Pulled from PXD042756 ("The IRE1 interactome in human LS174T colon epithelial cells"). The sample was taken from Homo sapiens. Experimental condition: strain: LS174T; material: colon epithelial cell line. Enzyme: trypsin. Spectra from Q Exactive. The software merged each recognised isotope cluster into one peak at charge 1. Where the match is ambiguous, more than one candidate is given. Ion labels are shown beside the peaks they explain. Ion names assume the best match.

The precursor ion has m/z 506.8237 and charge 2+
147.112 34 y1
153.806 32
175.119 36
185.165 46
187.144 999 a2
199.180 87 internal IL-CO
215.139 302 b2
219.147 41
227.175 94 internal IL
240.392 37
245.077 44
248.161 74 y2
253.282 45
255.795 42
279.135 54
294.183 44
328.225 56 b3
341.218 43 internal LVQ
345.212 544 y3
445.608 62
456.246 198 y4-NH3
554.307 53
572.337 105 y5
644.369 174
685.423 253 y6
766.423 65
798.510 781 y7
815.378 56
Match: TILLVQPTK (99%)
Calculated monoisotopic mass: 1011.6328 Da
Protein's organism: Homo sapiens
Observed mass: 1011.633 Da
Cleavage: one end was not made by the enzyme